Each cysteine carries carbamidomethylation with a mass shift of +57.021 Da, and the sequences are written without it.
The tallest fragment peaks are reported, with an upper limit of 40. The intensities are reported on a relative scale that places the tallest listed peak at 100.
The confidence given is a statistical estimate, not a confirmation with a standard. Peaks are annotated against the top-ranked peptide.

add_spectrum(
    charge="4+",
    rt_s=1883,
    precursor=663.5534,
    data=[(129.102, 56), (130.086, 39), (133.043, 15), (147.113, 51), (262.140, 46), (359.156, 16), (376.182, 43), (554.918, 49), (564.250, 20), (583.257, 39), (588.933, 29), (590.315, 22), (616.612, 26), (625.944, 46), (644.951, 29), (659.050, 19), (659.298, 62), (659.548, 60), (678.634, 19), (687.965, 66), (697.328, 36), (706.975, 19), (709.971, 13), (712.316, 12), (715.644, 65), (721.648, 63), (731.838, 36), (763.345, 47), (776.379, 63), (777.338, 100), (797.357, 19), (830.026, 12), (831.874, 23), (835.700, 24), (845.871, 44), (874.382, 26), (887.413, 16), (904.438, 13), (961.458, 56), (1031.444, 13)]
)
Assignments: [(147.113, "y1+"), (262.140, "y2+"), (376.182, "y3+"), (590.315, "y5+"), (776.379, "y7+"), (904.438, "y8+"), (961.458, "y9+"), (712.316, "y18+++"), (697.328, "b11++"), (777.338, "b12++"), (845.871, "b13++"), (564.250, "b13+++"), (874.382, "b14++"), (583.257, "b14+++"), (625.944, "b15+++"), (644.951, "b16+++"), (1031.444, "b17++"), (687.965, "b17+++"), (721.648, "b18+++"), (797.357, "b20+++"), (835.700, "b21+++"), (129.102, "y1-H2O+"), (130.086, "y1-NH3+"), (359.156, "y3-NH3+"), (887.413, "y8-NH3+"), (659.050, "precursor-H2O++++"), (659.298, "precursor-NH3++++"), (133.043, "immonium C(cam)"), (659.548, "precursor-NH3++++ isotope")]
Potential peptides:
* MTRQFQSRCPTCHGQGETINDK (99%)
Formula: C106H171N37O37S3 | Share of listed intensity explained: 77% | Protein match: DnaJ homolog subfamily A member 2-like (LOC113501015, A0A7E5WAV9) | Species: Trichoplusia ni | Specificity: one end was not made by the enzyme

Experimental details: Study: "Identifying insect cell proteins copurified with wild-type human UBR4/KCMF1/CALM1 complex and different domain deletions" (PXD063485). Species of origin: Trichoplusia ni. Human UBR4/KCMF1/CALM1 E4 ubiquitin ligase complexes (wild type and deletions of the KCMF1 ZZ-DZB domain, the UBR4 BS2 domain or the UBR4 UBL domain) were purified from insect cells. LC-MS identified insect proteins that copurify with the complexes, looking for proteins lost on domain deletion. Digests with three proteases were used to map the native N-termini of the copurified proteins. Each run is a combined search result covering several complex variants. Experimental condition: strain: High Five cells; material: purified recombinant human UBR4/KCMF1/CALM1 complex with copurified insect proteins; extract: HisTrap affinity and size-exclusion purification. The digest was prepared with Asp-N. Instrument = Orbitrap Exploris 480; fragmentation = HCD.